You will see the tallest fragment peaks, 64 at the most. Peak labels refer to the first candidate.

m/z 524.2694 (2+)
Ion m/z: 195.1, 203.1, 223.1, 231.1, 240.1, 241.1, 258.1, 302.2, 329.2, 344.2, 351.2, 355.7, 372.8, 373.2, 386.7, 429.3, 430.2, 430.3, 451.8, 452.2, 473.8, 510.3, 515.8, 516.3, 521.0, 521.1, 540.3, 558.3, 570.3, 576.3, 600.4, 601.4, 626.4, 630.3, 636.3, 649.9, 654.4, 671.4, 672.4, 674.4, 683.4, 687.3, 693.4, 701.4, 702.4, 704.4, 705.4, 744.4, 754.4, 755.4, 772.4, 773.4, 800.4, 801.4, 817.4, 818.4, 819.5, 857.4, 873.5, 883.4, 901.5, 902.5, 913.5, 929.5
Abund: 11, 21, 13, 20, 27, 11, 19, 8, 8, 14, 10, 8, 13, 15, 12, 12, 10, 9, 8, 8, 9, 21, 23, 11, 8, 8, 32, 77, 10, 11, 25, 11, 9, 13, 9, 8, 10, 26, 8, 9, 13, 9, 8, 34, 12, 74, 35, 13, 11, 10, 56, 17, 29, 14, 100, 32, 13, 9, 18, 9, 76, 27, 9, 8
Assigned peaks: 576.3 y5, 704.4 y6, 817.4 y7, 473.8 y8^2, 231.1 b2, 344.2 b3, 600.4 b5, 701.4 b6, 772.4 b7, 901.5 b8, 258.1 y2-18, 329.2 y3-18, 687.3 y6-17, 800.4 y7-17, 929.5 y8-17, 683.4 b6-18, 754.4 b7-18, 883.4 b8-18, 203.1 a2, 601.4 b5+i, 702.4 b6+i, 705.4 y6+i, 773.4 b7+i, 801.4 y7-17+i, 818.4 y7+i, 902.5 b8+i
Proposed sequence: TEIKQTAEQ
Chance of being right: 99%
Modified residues: none
Molecular formula: C43H74N12O18
Mass error: -0.1 ppm
Share of listed intensity explained: 56%
Bond coverage: 8 of 8
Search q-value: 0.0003
Protein match: Complexin-4 (CPLX4, Q7Z7G2)
Protein positions: 147-155
Organism: Homo sapiens
Peptide ends: one end was not made by the enzyme
Stretches of unproven order: none

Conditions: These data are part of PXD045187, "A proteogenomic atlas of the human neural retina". Sample species: Homo sapiens. Retina homogenised, reduced/alkylated, in-solution digestion with trypsin, chymotrypsin or LysC+AspN; Evosep One C18 (30 samples/day), timsTOF Pro 2, positive mode dda-PASEF. Digest: chymotrypsin. Spectra were acquired on timsTOF Pro 2. Low-resolution MS/MS; allow 0.5 m/z on fragment masses.